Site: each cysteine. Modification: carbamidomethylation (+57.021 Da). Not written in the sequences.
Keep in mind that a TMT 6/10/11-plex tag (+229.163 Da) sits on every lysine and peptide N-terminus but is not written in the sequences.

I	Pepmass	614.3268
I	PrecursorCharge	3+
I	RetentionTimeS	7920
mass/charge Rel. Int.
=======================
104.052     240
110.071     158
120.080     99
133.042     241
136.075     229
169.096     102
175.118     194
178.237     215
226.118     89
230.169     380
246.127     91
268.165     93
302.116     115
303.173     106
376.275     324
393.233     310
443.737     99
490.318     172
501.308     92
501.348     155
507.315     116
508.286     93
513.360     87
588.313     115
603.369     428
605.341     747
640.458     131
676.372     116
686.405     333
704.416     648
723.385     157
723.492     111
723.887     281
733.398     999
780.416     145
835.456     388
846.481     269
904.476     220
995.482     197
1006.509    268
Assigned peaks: 175.12 [y1 +R]; 508.29 [y4 +AVY]; 605.34 [y5 +P]; 303.17 [y5^2]; 676.37 [y6 +A]; 733.40 [y7 +G]; 846.48 [y8 +L]; 1006.51 [y9 +C]; 393.23 [b1 +Y]; 603.37 [b3 +PI]; 704.42 [b4 +T]; 835.46 [b5 +M]; 995.48 [b6 +C]; 588.31 [y5-17]; 686.41 [b4-18]; 169.10 [int(AP)]; 226.12 [int(GAP)]; 268.17 [int(PAV)]; 104.05 [imm(M)]; 133.04 [imm(C(cam))]; 136.08 [imm(Y)]; 230.17 [tag ion]
Peptide: YPITMCLGAPAVYR (confidence 0.99)
Modified residues: only the fixed ones
Calculated monoisotopic mass: 1839.9578 Da
Error: +0.4 ppm
Explained intensity: 70%
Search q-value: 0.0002
Order taken from the database: P2-I3, A11-Y13

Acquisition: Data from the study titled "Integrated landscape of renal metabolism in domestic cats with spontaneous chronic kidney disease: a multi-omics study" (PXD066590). The sample derives from Felis catus. Experimental condition: material: kidney cortex. Digestion protease: trypsin. Measurements were performed with Orbitrap Fusion Lumos as the instrument.